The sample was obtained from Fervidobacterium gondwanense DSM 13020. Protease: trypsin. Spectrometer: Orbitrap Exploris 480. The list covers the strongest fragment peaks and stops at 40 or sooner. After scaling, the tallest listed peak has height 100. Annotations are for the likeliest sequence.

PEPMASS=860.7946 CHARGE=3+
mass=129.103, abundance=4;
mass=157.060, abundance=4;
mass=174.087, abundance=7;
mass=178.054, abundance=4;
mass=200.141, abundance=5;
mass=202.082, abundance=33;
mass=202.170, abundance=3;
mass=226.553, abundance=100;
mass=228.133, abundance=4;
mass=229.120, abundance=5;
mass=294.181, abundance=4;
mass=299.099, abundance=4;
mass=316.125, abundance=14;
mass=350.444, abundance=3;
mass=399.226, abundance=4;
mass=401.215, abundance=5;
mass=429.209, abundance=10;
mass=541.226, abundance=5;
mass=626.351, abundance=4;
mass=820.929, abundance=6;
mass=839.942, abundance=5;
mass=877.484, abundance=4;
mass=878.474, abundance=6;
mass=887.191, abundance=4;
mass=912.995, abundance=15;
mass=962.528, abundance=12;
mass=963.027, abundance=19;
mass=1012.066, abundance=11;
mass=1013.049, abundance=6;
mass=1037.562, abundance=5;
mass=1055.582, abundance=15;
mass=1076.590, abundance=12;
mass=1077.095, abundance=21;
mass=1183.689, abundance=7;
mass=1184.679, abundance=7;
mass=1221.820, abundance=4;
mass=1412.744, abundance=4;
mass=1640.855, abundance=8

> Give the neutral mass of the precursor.
2579.362 Da, calculated as (m/z − 1.00728) × 3.

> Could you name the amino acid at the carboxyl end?
Lysine, K.

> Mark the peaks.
{"294.181": "y2", "1055.582": "y9", "1183.689": "y10", "1640.855": "y14", "820.929": "y14^2", "877.484": "y15^2", "912.995": "y16^2", "962.528": "y17^2", "1012.066": "y18^2", "1076.590": "y19^2", "202.082": "b2", "316.125": "b3", "429.209": "b4", "129.103": "y1-H2O", "1037.562": "y9-H2O", "299.099": "b3-NH3", "541.226": "b5-NH3", "174.087": "a2", "401.215": "a4", "200.141": "NI-CO internal", "228.133": "NI internal", "399.226": "EVVA internal", "963.027": "y17^2 iso1", "1077.095": "y19^2 iso1"}

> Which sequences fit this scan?
NSNIEVVAINDLDKPETLAHLFK
Probability correct: 99%

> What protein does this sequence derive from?
Glyceraldehyde-3-phosphate dehydrogenase (SAMN02745226_01588, A0A1M7T5U4), residues 23 to 45.

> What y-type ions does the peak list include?
y2, y9, y10, y14, y15, y16, y17, y18 and y19.